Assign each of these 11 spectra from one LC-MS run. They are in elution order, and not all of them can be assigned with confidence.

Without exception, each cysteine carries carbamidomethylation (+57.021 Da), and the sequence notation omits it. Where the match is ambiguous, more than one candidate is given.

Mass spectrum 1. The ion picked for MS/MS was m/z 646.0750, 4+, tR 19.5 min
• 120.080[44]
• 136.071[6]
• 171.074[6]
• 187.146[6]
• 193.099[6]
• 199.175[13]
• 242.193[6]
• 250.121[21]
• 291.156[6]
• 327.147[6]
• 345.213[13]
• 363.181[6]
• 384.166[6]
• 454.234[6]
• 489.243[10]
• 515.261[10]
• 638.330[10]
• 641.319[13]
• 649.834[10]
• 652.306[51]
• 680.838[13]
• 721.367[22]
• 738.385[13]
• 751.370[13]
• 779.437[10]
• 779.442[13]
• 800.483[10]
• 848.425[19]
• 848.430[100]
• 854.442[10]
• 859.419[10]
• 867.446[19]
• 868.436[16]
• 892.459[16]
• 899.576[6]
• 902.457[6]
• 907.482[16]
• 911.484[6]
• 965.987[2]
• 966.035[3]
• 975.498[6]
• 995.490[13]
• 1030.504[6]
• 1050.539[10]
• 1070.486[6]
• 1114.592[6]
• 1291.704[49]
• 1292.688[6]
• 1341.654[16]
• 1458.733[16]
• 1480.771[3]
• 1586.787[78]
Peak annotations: 120.080 immonium F; 489.243 y4; 515.261 b9^2; 652.306 y5; 721.367 b13-NH3^2; 751.370 y6; 848.425 y7; 867.446 b15^2; 892.459 b8; 995.490 y8; 1341.654 b12-H2O; 1458.733 b13; 1586.787 b14
Proposed sequence: RTFTTVADHQTTVQFPVYQGER
Estimated confidence: 90%
Runners-up: none found
Theoretical neutral mass: 2580.2721 Da

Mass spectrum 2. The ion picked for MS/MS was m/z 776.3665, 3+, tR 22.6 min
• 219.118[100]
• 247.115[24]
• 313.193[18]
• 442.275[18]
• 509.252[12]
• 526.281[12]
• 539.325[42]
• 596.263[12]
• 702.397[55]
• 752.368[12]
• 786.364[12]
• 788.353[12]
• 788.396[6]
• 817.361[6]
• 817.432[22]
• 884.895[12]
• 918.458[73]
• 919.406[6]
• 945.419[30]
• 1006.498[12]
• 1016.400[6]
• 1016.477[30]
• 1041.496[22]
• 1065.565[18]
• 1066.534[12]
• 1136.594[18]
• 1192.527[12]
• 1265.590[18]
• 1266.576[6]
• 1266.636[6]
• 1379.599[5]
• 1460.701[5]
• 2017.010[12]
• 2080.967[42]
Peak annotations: 219.118 a2; 247.115 b2; 442.275 y4; 539.325 y5; 596.263 b10^2; 702.397 y6; 786.364 b7-NH3; 817.432 y7; 884.895 y15^2; 918.458 y8; 1136.594 y10; 2080.967 y18
Proposed sequence: M[Oxidation]VPSKPM[Oxidation]CVEAFTDYPPLGR
Estimated confidence: 90%
Runners-up: none found
Theoretical neutral mass: 2326.0796 Da

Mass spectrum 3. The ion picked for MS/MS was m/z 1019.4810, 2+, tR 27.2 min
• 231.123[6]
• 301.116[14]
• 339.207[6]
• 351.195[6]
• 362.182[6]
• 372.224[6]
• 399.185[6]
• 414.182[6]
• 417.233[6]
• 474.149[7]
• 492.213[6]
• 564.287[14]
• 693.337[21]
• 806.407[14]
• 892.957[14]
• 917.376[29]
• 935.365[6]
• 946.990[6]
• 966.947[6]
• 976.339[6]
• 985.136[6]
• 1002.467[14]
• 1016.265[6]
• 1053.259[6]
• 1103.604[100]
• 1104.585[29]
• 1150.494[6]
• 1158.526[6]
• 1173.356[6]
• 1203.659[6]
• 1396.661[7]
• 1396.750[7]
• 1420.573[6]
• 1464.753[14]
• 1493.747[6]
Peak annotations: 301.116 int(ADN); 474.149 int(DNDE); 564.287 y4; 693.337 y5; 806.407 y6; 917.376 b8-H2O; 935.365 b8; 1103.604 y9
Proposed sequence: NLADNDEYPSLIEFQNR
Estimated confidence: 90%
Runners-up: none found
Theoretical neutral mass: 2036.9439 Da

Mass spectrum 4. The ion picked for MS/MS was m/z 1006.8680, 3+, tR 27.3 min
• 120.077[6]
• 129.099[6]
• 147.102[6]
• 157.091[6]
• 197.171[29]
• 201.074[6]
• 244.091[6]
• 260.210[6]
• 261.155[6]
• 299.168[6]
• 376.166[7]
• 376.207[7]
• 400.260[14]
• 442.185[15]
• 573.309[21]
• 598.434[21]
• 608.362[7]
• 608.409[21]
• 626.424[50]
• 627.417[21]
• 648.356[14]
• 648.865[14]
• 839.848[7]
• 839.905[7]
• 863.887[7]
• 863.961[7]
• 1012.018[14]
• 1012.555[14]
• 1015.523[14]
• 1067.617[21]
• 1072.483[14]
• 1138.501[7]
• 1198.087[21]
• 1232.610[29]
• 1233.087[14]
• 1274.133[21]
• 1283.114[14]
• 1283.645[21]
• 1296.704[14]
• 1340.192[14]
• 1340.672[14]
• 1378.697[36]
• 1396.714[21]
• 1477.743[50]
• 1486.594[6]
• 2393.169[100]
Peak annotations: 244.091 int(NE); 376.166 int(PMF); 598.434 a6; 608.409 b6-H2O; 626.424 b6; 648.356 b13^2; 1012.018 y18^2; 1067.617 b11; 1232.610 y23^2; 1274.133 y24-H2O^2; 1283.114 y24^2; 1378.697 y12; 1477.743 y13; 2393.169 y22
Proposed sequence: KVIITAPSADAPMFVVGVNEDKYTPDLK
Estimated confidence: 90%
Runners-up: none found
Theoretical neutral mass: 3017.5784 Da

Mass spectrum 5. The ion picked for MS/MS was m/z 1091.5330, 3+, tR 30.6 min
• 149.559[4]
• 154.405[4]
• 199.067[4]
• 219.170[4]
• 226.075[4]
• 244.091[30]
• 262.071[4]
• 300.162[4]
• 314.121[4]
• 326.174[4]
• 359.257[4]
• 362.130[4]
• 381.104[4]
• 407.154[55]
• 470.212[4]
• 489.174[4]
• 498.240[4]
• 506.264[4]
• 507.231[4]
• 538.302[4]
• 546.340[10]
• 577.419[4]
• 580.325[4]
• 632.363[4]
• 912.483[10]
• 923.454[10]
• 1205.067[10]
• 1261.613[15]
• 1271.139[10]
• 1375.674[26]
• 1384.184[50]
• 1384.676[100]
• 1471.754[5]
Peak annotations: 244.091 b2; 326.174 int(VPE); 407.154 b3; 632.363 y6; 1271.139 y24^2; 1375.674 y26-NH3^2; 1384.184 y26^2; 1384.676 y26^2 M+1
Proposed sequence: DQYVPEVSALDLSHTNGQLELDSESADLVK
Estimated confidence: 60%
Runners-up: none found

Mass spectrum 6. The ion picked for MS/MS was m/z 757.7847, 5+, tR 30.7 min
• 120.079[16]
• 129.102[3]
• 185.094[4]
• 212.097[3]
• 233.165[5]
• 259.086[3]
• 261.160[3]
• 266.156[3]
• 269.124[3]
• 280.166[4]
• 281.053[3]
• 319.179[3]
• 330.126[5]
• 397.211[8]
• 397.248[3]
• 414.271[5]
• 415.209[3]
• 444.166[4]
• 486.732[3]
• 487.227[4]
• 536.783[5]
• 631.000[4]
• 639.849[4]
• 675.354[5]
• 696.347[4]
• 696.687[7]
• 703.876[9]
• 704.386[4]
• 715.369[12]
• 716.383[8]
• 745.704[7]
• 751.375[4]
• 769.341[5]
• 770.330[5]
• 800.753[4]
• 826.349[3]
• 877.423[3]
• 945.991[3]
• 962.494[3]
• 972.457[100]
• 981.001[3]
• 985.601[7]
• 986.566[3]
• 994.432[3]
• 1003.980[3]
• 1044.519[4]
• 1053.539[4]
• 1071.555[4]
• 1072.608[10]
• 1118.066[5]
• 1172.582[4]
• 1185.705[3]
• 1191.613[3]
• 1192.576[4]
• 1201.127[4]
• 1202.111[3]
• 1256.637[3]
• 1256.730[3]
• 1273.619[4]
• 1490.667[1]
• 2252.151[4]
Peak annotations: 120.079 immonium F; 129.102 y1-H2O; 233.165 int(FI-CO); 261.160 int(FI); 266.156 b2; 269.124 int(GPN); 444.166 int(CPW); 486.732 y8^2; 639.849 b12^2; 703.876 b14^2; 715.369 y6; 751.375 b22^3; 972.457 y8; 1044.519 b21-NH3^2; 1172.582 y10; 1256.637 b24^2; 1273.619 y11
Proposed sequence: KHTKPGLLSMANAGPNTNGSQFFITTVPCPWLDGK
Estimated confidence: 60%
Runners-up: none found

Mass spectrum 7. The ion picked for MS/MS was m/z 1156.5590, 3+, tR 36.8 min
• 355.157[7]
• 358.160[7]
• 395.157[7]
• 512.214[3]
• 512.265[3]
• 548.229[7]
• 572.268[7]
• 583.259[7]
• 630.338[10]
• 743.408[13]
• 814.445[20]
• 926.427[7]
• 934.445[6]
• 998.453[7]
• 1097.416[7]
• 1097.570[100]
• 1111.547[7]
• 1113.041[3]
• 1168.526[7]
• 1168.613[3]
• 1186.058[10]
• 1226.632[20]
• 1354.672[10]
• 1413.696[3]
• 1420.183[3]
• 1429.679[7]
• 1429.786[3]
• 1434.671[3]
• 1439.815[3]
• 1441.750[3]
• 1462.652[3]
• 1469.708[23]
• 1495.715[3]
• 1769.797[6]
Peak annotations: 358.160 int(LED); 630.338 y7; 743.408 y8; 814.445 y9; 934.445 b17-H2O^2; 998.453 b9; 1097.570 y12; 1111.547 b10; 1113.041 b20-NH3^2; 1186.058 b21^2; 1226.632 y13; 1354.672 y14; 1429.679 b13; 1469.708 y15; 1769.797 b16-NH3
Proposed sequence: NNTTTSLEHLGFNLEDVLDQEPDAALGNGGLGR
Estimated confidence: 90%
Runners-up: none found
Theoretical neutral mass: 3466.6601 Da

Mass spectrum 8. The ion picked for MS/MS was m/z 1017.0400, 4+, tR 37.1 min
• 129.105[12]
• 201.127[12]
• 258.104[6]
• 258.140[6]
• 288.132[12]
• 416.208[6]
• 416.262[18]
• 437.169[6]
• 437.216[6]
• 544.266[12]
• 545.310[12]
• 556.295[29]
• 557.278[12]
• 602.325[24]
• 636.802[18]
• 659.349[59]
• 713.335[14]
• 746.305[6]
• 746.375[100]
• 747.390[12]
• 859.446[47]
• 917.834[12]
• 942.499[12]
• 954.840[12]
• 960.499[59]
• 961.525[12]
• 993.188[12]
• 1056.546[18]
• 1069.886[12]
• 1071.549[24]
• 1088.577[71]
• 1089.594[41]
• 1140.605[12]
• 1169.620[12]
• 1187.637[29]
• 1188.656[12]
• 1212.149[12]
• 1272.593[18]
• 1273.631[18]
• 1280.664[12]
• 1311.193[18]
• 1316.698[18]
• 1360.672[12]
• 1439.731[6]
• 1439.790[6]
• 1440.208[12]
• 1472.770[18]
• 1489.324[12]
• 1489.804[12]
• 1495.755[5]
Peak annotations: 288.132 b3-H2O; 416.262 y3; 545.310 y4; 556.295 b5; 602.325 y5; 636.802 b11^2; 659.349 y6; 746.375 y7; 859.446 y8; 942.499 y9-H2O; 960.499 y9; 993.188 b26^3; 1056.546 b9; 1071.549 y10-NH3; 1088.577 y10; 1140.605 b20^2; 1169.620 y11-H2O; 1187.637 y11; 1188.656 b21-NH3^2; 1272.593 b11; 1311.193 b23^2; 1316.698 y12; 1439.731 b25^2
Proposed sequence: ASFLHPQFQTDVVKPLKIDDIIDQEVQTLSGGELQR
Estimated confidence: 90%
Runners-up: none found
Theoretical neutral mass: 4064.1219 Da

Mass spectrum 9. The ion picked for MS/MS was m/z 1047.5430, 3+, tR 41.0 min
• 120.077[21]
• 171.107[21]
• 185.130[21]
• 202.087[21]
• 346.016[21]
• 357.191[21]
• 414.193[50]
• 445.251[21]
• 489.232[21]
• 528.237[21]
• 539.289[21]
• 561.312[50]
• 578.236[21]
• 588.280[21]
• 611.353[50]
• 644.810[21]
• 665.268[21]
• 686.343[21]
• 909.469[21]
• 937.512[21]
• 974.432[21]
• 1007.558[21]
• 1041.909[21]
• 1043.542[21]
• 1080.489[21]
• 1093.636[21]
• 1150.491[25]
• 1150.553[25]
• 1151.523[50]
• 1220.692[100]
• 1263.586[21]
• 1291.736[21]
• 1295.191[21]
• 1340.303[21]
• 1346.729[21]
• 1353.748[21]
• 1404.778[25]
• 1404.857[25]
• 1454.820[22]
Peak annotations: 185.130 b2; 414.193 int(AIND); 561.312 b10^2; 588.280 y4; 1220.692 b11; 1263.586 y11; 1291.736 b12
Proposed sequence: IALERPDINVVAINDPFIAADYAAYMFK
Estimated confidence: 60%
Runners-up: none found

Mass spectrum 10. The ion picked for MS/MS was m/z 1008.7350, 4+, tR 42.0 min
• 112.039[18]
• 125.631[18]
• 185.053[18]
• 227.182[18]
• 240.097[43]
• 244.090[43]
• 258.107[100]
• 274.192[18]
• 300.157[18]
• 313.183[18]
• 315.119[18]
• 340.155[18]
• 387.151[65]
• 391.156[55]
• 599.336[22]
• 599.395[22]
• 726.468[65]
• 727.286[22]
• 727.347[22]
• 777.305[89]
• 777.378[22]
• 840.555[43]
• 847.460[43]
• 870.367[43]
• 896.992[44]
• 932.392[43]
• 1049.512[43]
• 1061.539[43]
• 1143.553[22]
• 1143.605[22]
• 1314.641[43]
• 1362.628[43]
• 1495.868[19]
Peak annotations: 240.097 b2-H2O; 258.107 b2; 274.192 y2; 300.157 int(IDA); 387.151 b3; 726.468 y6; 777.305 b6; 847.460 y14^2; 896.992 y15^2; 1314.641 y22^2
Proposed sequence: [Acetyl]-SQEFNEIDANTIETNYDNVVYSFDDLNLKPNIVR
Estimated confidence: 60%
Runners-up: none found

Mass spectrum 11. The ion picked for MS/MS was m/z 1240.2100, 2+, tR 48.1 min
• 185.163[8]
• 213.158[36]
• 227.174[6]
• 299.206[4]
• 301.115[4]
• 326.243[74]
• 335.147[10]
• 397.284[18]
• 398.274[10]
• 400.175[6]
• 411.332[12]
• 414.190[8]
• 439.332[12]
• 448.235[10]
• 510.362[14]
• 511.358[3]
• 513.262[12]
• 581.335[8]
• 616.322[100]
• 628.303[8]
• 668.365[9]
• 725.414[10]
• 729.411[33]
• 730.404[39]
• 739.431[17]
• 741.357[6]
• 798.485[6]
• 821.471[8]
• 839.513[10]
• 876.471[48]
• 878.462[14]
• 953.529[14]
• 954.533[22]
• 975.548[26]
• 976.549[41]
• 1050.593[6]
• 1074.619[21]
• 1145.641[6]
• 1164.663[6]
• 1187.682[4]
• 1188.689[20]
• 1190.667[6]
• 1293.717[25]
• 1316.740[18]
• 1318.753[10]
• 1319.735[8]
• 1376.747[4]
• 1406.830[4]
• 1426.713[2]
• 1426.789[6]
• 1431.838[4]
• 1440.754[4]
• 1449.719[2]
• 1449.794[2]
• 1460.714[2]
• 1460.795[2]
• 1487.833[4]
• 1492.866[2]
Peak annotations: 185.163 a2; 213.158 b2; 227.174 int(LI); 301.115 int(AND); 326.243 b3; 335.147 y2; 397.284 int(VLIA); 411.332 a4; 439.332 b4; 448.235 y3; 510.362 b5; 616.322 y5; 729.411 y6; 739.431 b7; 821.471 y14^2; 876.471 y7; 953.529 b9; 975.548 y8; 1050.593 b10; 1074.619 y9; 1145.641 b11-H2O; 1187.682 y10; 1316.740 y11; 1487.833 b14-NH3
Proposed sequence: LVLIANDVDPIELVVFLPALCR
Estimated confidence: 90%
Runners-up: none found
Theoretical neutral mass: 2478.3920 Da

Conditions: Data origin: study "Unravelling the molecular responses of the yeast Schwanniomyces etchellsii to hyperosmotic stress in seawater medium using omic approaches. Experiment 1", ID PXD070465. Conditions of this sample: organism: Schwanniomyces etchellsii; strain: CECT 11406; material: yeast cells. The protein sample was treated with trypsin for digestion. The mass spectrometer was TripleTOF 6600+.